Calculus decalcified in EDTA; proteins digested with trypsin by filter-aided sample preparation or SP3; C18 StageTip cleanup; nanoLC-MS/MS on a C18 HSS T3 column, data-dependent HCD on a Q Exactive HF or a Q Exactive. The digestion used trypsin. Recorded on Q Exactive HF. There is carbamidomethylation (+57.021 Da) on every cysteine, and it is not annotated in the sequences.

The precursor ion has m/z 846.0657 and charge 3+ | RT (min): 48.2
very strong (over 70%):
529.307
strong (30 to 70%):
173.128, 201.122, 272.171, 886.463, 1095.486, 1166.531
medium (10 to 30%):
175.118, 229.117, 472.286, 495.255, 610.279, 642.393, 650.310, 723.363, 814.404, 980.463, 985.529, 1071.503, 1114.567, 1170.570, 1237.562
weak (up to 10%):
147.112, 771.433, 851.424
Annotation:
y1+	147.112
y2-NH3+	201.122
VE internal	229.117
y4+	495.255
y5+	610.279
b12++	650.310
y6+	723.363
y7+	851.424
y8+	980.463
b10+	1071.503
y9+	1095.486
y10+	1166.531
b11+	1170.570
y11+	1237.562
First choice: GM[+15.9949]WGPRPTATVEAAN[+0.9840]EQLDNYAK, low / GMWGP[+15.9949]RPTATVEAAN[+0.9840]EQLDNYAK, very low / GMWGPRP[+15.9949]TATVEAAN[+0.9840]EQLDNYAK, very low
Too few site-determining ions to place the modification firmly.
Precursor neutral mass: 2535.175 Da